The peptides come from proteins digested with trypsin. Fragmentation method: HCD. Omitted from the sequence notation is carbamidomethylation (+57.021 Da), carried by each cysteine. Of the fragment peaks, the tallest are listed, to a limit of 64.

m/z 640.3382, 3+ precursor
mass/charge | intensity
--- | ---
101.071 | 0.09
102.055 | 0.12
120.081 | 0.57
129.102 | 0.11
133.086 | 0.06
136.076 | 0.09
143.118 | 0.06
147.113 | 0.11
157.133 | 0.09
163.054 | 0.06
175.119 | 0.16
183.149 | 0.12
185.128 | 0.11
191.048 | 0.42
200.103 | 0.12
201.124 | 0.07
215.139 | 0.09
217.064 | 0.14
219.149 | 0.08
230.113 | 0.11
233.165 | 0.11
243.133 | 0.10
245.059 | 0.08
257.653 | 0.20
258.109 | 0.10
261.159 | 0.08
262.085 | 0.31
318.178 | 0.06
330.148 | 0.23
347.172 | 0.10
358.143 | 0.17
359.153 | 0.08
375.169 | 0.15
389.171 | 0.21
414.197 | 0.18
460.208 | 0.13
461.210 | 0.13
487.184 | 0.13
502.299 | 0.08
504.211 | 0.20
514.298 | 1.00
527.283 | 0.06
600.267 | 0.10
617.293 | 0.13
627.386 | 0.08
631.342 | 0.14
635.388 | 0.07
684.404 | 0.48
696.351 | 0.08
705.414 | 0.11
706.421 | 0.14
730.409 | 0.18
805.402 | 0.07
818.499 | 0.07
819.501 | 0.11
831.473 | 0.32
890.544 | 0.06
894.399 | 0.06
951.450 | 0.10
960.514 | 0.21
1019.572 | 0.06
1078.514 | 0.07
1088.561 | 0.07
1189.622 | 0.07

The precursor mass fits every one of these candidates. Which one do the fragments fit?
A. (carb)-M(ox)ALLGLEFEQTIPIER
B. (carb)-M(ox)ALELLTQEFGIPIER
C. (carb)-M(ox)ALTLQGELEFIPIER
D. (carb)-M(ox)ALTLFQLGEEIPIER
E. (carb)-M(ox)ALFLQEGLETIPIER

B - (carb)-M(ox)ALELLTQEFGIPIER.

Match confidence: 99%
Annotation: 514.298: y4; 120.081: immonium F; 684.404: y6; 191.048: b1; 831.473: y7; 262.085: b2; 960.514: y8; 257.653: y4(2+); 504.211: b4; 175.119: y1; 375.169: b3; 617.293: b5; 102.055: immonium E; 230.113: int TQ; 185.128: int AL; 243.133: int LE; 347.172: a3; 258.109: int QE; 215.139: int LT; 101.071: immonium Q; 157.133: int AL-CO; 359.153: int TQE; 627.386: y5; 1189.622: y10; 163.054: a1